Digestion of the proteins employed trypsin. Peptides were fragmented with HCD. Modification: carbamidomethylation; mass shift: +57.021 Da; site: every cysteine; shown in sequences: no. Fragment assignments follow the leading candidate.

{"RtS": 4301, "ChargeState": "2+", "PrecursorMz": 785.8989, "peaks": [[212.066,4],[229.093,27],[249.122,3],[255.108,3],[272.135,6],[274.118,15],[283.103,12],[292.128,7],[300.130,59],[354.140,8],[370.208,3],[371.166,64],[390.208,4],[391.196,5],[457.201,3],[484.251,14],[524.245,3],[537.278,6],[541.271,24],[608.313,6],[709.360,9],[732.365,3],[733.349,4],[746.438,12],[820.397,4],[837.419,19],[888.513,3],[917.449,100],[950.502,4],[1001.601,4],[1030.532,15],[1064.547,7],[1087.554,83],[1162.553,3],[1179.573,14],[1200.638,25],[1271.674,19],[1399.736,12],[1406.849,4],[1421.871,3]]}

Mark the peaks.
mz,ion
212.07,b2-NH3
229.09,b2
249.12,internal-FT
272.14,a3
283.10,b3-NH3
300.13,b3
354.14,b4-NH3
371.17,b4
484.25,b5
524.25,b6-NH3
541.27,b6
820.40,y6
917.45,y7
1030.53,y8
1087.55,y9
1200.64,y10
1271.67,y11
1399.74,y13

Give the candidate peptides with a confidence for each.
- (carb)-QGAAIGIPYFTAYR (99%)

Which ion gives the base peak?
The peak at m/z 917.449 comes from y7, that is, the last 7 residues (PYFTAYR), charge 1+.

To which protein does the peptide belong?
Quinone oxidoreductase (CRYZ, Q08257), residues 125 to 138.

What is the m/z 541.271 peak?
It is b6 at m/z 541.271: the first 6 residues (QGAAIG), charge 1+.

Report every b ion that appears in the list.
b2, b3, b4, b5 and b6.